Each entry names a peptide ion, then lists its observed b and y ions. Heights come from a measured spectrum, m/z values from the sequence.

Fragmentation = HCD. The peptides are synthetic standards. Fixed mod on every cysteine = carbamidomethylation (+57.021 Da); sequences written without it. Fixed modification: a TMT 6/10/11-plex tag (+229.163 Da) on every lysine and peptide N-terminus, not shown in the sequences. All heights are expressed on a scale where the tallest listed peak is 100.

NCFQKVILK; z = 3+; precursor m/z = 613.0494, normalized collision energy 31
344.213 18 b1
376.276 48 y1
489.360 58 y2
504.244 15 b2
529.889 24 y5²⁺
568.818 68 b5²⁺
593.918 19 y6²⁺
602.444 58 y3
618.352 100 b6²⁺
651.312 7 b3
667.452 18 y7²⁺
674.894 81 b7²⁺
701.512 32 y4
731.436 43 b8²⁺
747.468 33 y8²⁺
779.371 14 b4

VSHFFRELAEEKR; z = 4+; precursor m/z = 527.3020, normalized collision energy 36
175.119 40 y1
266.692 100 y2²⁺
277.168 20 b3²⁺
329.239 7 b1
331.213 33 y3²⁺
350.703 7 b4²⁺
416.271 13 b2
487.795 13 y6²⁺
502.287 7 b6²⁺
552.317 13 y7²⁺
553.330 33 b3
593.323 13 y12³⁺
623.351 7 b8²⁺
644.696 33 b12³⁺
658.869 7 b9²⁺
723.391 20 b10²⁺
787.912 20 b11²⁺

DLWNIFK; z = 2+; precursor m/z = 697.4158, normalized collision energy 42
345.197 100 b1
376.276 39 y1
458.281 44 b2
523.344 37 y2
636.428 13 y3
644.361 21 b3
750.471 15 y4
758.403 42 b4
871.488 10 b5
936.550 5 y5
1018.556 3 b6
1049.635 3 y6

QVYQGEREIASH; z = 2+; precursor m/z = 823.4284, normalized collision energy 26
156.077 39 y1
243.109 18 y2
358.229 30 b1
457.297 35 b2
620.361 18 b3
666.859 24 b9²⁺
702.378 30 b10²⁺
712.374 21 y6
745.894 100 b11²⁺
898.438 27 y8
934.483 25 b6
1026.496 31 y9
1189.560 65 y10
1288.628 44 y11
1332.711 19 b9
1403.748 44 b10
1490.780 77 b11

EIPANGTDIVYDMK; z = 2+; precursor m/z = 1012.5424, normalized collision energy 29
359.213 38 b1
376.276 13 y1
472.297 100 b2
507.316 53 y2
569.350 2 b3
622.343 8 y3
640.387 8 b4
754.430 9 b5
776.898 12 y12²⁺
785.406 17 y4
811.451 3 b6
833.440 12 y13²⁺
884.475 10 y5
912.499 3 b7
997.559 17 y6
1027.526 17 b8
1112.586 5 y7
1140.610 5 b9
1239.678 9 b10
1270.655 7 y9
1384.698 5 y10
1402.742 4 b11
1517.769 16 b12
1552.788 59 y12
1648.809 3 b13
1665.872 3 y13

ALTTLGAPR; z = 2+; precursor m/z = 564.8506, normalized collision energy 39
175.119 39 y1
272.172 38 y2
301.207 72 b1
343.209 10 y3
358.208 2 y7²⁺
400.230 18 y4
414.291 44 b2
513.314 16 y5
515.339 34 b3
614.362 21 y6
616.387 71 b4
715.410 36 y7
729.471 30 b5
786.492 100 b6
828.494 41 y8
857.529 51 b7